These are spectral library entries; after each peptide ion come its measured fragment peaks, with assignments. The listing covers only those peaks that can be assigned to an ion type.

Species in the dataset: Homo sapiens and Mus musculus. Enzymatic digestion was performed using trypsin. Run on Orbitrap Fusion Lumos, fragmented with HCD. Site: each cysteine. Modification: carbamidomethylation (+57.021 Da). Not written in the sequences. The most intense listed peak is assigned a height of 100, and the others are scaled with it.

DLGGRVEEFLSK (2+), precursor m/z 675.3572
(147.113 34.1) [y(1)]
(201.123 26.2) [a(2)]
(216.134 17.3) [y(2)-H2O]
(229.118 7.7) [b(2)]
(234.145 88.2) [y(2)]
(347.229 17.0) [y(3)]
(428.712 6.0) [b(8)^2]
(494.298 17.9) [y(4)]
(502.248 5.1) [b(9)^2]
(561.302 7.8) [y(10)^2]
(608.838 4.8) [y(11)-H2O^2]
(617.843 69.1) [y(11)^2]
(623.339 6.4) [y(5)]
(666.351 25.3) [parent-H2O^2]
(727.373 14.7) [b(7)]
(856.415 58.6) [b(8)]
(975.491 11.5) [a(9)]
(1003.484 87.2) [b(9)]
(1088.571 39.8) [a(10)]
(1103.582 13.2) [y(10)-H2O]
(1116.566 100.0) [b(10)]
(1121.594 15.2) [y(10)]
(1175.606 7.2) [a(11)]
(1185.588 8.6) [b(11)-H2O]
(1203.598 43.1) [b(11)]
Confidence in the match: firm, 99%

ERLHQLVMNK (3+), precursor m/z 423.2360
(147.113 70.9) [y(1)]
(244.129 15.5) [y(2)-NH3]
(261.156 27.1) [y(2)]
(268.651 14.2) [b(4)^2]
(332.680 100.0) [b(5)^2]
(366.711 19.8) [y(6)^2]
(389.222 72.0) [b(6)^2]
(392.197 26.3) [y(3)]
(417.560 17.3) [parent-NH3^3]
(430.244 13.2) [b(7)-NH3^2]
(438.756 29.2) [b(7)^2]
(491.264 26.9) [y(4)]
(508.300 15.0) [a(4)]
(536.294 75.5) [b(4)]
(604.351 26.1) [y(5)]
(664.352 23.5) [b(5)]
(777.435 13.2) [b(6)]
(876.504 12.5) [b(7)]
Confidence in the match: firm, 98%

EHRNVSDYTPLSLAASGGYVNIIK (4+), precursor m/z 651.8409
(147.113 9.5) [y(1)]
(183.149 7.0) [PL-CO internal]
(201.123 5.7) [LS internal]
(211.144 5.2) [PL internal]
(260.197 8.7) [y(2)]
(280.166 33.9) [PLS-H2O internal]
(298.177 14.1) [PLS internal]
(373.281 4.0) [y(3)]
(410.689 5.5) [b(7)-H2O^2]
(419.694 5.7) [b(7)^2]
(467.226 8.0) [b(12)^3]
(475.770 4.8) [y(9)^2]
(487.325 14.4) [y(4)]
(501.226 8.7) [b(8)^2]
(528.600 6.5) [b(14)^3]
(537.802 8.8) [y(11)-H2O^2]
(542.745 18.2) [b(9)-H2O^2]
(551.750 37.6) [b(9)^2]
(586.393 17.0) [y(5)]
(591.271 6.6) [b(10)-H2O^2]
(600.276 9.9) [b(10)^2]
(647.815 5.0) [b(11)-H2O^2]
(656.818 22.5) [b(11)^2]
(691.330 100.0) [b(12)-H2O^2]
(700.335 56.2) [b(12)^2]
(747.872 30.7) [b(13)-H2O^2]
(749.456 11.5) [y(6)]
(756.877 13.8) [b(13)^2]
(783.392 4.7) [b(14)-H2O^2]
(792.395 19.4) [b(14)^2]
(806.478 31.4) [y(7)]
(827.916 4.1) [b(15)^2]
(828.415 5.0) [b(15)^2 isotope]
(838.381 8.1) [b(7)]
(863.499 66.0) [y(8)]
(928.456 4.1) [b(18)^2]
(950.531 65.6) [y(9)]
(1001.446 9.7) [b(8)]
(1003.558 7.3) [y(10)-H2O]
(1021.568 38.3) [y(10)]
(1074.596 7.3) [y(11)-H2O]
(1084.481 20.5) [b(9)-H2O]
(1092.609 15.9) [y(11)]
(1102.491 46.9) [b(9)]
Confidence in the match: firm, 99%

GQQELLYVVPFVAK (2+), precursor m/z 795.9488
(147.113 19.2) [y(1)]
(169.061 8.6) [b(2)-NH3]
(186.087 15.6) [b(2)]
(218.150 11.3) [y(2)]
(314.146 14.5) [b(3)]
(317.219 10.4) [y(3)]
(344.197 12.0) [VPF internal]
(371.193 16.3) [QEL internal]
(443.189 12.8) [b(4)]
(556.273 10.4) [b(5)]
(561.339 100.0) [y(5)]
(660.407 38.9) [y(6)]
(669.359 7.8) [b(6)]
(759.476 32.3) [y(7)]
(922.538 73.3) [y(8)]
(1035.621 53.7) [y(9)]
(1148.705 23.6) [y(10)]
(1277.745 12.2) [y(11)]
(1405.798 7.5) [y(12)]
Confidence in the match: firm, 99%

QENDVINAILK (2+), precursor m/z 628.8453
(147.113 25.7) [y(1)]
(230.077 5.0) [ND internal]
(230.114 8.5) [a(2)]
(240.098 8.9) [b(2)-H2O]
(241.082 6.1) [b(2)-NH3]
(244.093 5.6) [EN internal]
(258.109 12.9) [b(2)]
(260.197 26.5) [y(2)]
(299.171 6.4) [INA internal]
(355.125 14.4) [b(3)-NH3]
(373.280 6.6) [y(3)]
(444.318 6.5) [y(4)]
(469.169 5.5) [b(4)-H2O]
(470.152 45.7) [b(4)-NH3]
(558.361 38.7) [y(5)]
(569.222 8.6) [b(5)-NH3]
(619.841 100.0) [parent-H2O^2]
(671.446 68.4) [y(6)]
(770.514 23.7) [y(7)]
(866.401 10.7) [b(8)-H2O]
(867.390 9.4) [b(8)-NH3]
(885.541 18.2) [y(8)]
(979.487 10.4) [b(9)-H2O]
(999.583 36.9) [y(9)]
(1092.562 7.9) [b(10)-H2O]
(1128.626 7.6) [y(10)]
Confidence in the match: firm, 99%